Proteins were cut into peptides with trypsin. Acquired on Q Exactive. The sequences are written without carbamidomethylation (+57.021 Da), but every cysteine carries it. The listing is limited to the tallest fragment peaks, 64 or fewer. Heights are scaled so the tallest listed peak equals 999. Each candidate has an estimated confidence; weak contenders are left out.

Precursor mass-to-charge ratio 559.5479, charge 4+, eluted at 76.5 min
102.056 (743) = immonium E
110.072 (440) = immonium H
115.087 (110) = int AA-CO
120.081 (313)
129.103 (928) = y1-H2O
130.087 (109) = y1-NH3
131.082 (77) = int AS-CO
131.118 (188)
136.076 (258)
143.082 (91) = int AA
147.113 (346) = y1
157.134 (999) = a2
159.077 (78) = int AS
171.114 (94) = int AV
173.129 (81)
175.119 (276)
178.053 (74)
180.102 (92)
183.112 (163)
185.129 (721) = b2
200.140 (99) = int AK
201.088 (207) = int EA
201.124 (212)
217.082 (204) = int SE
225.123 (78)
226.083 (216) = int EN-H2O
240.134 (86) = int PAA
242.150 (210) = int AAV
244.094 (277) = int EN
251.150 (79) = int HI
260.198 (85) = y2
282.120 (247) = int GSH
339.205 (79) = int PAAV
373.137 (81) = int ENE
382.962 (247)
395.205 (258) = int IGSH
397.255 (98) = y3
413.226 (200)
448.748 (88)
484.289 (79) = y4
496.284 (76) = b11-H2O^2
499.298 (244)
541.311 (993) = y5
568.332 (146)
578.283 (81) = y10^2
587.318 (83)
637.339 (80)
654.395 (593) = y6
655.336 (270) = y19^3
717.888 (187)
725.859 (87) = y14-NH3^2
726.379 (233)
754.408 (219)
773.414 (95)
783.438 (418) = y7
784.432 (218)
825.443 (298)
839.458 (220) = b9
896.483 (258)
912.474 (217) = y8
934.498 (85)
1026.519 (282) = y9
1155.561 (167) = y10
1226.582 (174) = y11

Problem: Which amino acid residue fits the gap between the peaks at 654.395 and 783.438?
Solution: The gap amounts to 129.043; the matching residue is glutamate (E) at residue mass 129.043.

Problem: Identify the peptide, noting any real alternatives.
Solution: LASEAKPAAVAAENEEIGSHIK
Posterior probability: 99%

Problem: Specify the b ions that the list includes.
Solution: b2 and b9.

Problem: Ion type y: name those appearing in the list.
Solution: y1, y2, y3, y4, y5, y6, y7, y8, y9, y10, y11 and y19.

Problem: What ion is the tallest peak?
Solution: Ion a2 is the peak at m/z 157.134: the first 2 residues (LA), charge 1+, minus CO.

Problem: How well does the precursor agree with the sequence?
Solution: +3.7 ppm, based on a calculated m/z of 559.5458.